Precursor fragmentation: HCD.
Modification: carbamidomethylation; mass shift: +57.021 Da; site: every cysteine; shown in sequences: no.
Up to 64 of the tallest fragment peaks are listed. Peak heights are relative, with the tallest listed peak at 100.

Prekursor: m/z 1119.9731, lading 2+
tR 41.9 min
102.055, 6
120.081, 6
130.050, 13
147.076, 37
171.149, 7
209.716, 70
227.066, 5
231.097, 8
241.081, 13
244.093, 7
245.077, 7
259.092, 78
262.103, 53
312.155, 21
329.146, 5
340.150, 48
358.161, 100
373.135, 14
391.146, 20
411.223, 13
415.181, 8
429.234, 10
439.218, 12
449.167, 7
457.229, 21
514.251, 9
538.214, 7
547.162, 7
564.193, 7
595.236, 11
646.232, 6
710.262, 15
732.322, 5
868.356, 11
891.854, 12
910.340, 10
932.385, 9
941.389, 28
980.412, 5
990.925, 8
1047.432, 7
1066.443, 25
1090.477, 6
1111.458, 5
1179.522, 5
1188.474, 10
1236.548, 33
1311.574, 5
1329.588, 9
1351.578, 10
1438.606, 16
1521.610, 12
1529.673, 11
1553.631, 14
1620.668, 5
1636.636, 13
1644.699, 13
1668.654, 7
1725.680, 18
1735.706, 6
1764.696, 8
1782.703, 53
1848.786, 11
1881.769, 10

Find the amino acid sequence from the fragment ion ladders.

With m/z 1119.9731 and charge 2+, the precursor has a neutral mass of 2237.932 Da.

For the y series, read from the C-terminus and start from water plus a proton (19.018):
y1 147.076: +128.058 = Q
y2 262.103: +115.027 = D
y3 391.146: +129.043 = E
y4 538.214: +147.068 = F
y5 595.236: +57.022 = G
y6 710.262: +115.026 = D
y8 910.340: +200.078 = a gap that could be A + E
y9 1066.443: +156.103 = R
y10 1179.522: +113.079 = L/I
y11 1236.548: +57.026 = G
y12 1351.578: +115.030 = D
y13 1438.606: +87.028 = S
y14 1553.631: +115.025 = D
y15 1668.654: +115.023 = D
y16 1725.680: +57.026 = G
y17 1782.703: +57.023 = G
y18 1881.769: +99.066 = V
Subtract the last y ion from the whole peptide (MH+): 357.17 = an unresolved gap

b series (read from the N-terminus; start 1.007, a proton):
b2 259.092: +258.085 = maybe E + E
b3 358.161: +99.069 = V
b4 457.229: +99.068 = V
b5 514.251: +57.022 = G
b(n) 1329.588: +815.337 = an unresolved gap
b(n) 1529.673: +200.085 = a gap that could be A + E
b(n) 1644.699: +115.026 = D
b(n) 1848.786: +204.087 = a gap that could be F + G
Last b -> MH+ - H2O (whole peptide): 372.14 = maybe W + W

Together the steps give {258.085}VVGGDDSDGLR{200.085}DGFEDQ, with each open stretch written as its mass. Leu and Ile weigh the same, so both are written L.

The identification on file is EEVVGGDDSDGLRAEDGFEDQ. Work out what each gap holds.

Gap 258.085 -> EE (258.085)
Gap 200.085 -> AE (200.080)
Whole peptide: calculated 2237.920 Da, measured 2237.932.

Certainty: 99%
Assignments:
358.16 → b3
259.09 → b2
1782.70 → y17
262.10 → y2
340.15 → b3-H2O
147.08 → y1
1236.55 → y11
941.39 → y18(2+)
1066.44 → y9
457.23 → b4
391.15 → y3
1725.68 → y16
1438.61 → y13
710.26 → y6
1553.63 → y14
373.14 → y3-H2O
1644.70 → b16
130.05 → y1-NH3
241.08 → b2-H2O
891.85 → y17(2+)
439.22 → b4-H2O
1848.79 → b18
1529.67 → b15
595.24 → y5
1351.58 → y12
1881.77 → y18
910.34 → y8
429.23 → a4
1329.59 → b13
932.39 → y18-H2O(2+)
514.25 → b5
990.93 → y19(2+)
1764.70 → y17-H2O
231.10 → a2
449.17 → internal-EDGF
245.08 → y2-NH3
244.09 → y2-H2O
1668.65 → y15
538.21 → y4
102.06 → a1
120.08 → immonium F
1179.52 → y10
1311.57 → b13-H2O
329.15 → internal-VGGD
1111.46 → precursor-NH3(2+)
980.41 → b19-H2O(2+)